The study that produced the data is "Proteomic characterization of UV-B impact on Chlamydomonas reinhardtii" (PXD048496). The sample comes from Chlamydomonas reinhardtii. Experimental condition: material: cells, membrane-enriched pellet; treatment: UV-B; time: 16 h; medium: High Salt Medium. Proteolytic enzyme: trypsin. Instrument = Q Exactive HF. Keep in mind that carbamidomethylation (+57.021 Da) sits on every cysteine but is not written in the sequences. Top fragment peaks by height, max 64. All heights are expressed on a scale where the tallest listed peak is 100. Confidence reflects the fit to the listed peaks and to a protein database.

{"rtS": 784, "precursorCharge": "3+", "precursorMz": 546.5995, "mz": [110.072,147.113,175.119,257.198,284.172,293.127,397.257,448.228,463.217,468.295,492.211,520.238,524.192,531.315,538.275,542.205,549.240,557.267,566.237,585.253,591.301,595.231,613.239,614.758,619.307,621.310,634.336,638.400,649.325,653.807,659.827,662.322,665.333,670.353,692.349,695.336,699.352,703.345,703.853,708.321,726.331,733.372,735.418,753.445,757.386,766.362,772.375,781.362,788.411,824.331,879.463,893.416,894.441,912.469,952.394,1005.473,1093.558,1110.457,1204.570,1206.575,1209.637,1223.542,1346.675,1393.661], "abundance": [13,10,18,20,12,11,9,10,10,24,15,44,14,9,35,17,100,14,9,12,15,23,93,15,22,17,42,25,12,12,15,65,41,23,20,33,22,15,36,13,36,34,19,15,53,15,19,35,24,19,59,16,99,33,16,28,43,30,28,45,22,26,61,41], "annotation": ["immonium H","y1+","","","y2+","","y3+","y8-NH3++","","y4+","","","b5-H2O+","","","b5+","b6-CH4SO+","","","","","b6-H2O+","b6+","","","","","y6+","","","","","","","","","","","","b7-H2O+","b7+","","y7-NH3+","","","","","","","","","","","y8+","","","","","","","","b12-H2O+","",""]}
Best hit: EHAM[+15.9949]GAICNGIALHK
Estimated probability: 99%
Monoisotopic mass: 1636.7814 Da
Backbone bonds with an ion: 8 of 14
Measured neutral mass: 1636.777 Da
Order not shown by the fragments: E1-G5, C8-N9, G10-I11
Probable co-eluting peptide: SADGDEGGRHQLIGATVGSDNK/4 at m/z 546.76, with 463.22 -> y4+; 520.24 -> y5+; 619.31 -> y6+; 1110.46 -> b11+